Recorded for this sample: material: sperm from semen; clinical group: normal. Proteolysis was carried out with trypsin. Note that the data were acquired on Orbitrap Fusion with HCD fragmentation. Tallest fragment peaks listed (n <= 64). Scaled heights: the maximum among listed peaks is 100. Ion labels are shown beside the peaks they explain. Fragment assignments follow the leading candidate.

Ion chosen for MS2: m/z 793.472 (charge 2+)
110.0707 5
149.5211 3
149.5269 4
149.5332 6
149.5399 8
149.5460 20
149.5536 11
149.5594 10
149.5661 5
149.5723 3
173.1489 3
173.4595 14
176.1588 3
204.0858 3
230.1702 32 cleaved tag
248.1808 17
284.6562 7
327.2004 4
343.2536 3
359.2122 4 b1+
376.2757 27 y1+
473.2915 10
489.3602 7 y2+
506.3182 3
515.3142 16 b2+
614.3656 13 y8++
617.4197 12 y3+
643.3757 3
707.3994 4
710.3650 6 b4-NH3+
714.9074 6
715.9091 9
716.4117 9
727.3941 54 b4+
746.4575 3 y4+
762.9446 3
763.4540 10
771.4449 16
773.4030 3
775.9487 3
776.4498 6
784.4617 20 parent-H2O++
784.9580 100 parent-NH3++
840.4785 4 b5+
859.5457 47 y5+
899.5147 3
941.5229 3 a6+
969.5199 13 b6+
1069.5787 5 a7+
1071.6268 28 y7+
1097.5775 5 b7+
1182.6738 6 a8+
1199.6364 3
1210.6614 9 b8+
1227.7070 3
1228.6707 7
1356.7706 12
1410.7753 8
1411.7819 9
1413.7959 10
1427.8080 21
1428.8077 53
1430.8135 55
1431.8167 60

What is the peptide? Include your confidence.
[TMT6plex]-ERPDLEQLK[TMT6plex]
Match probability: 0.99

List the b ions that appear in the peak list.
b1, b2, b4, b5, b6, b7 and b8.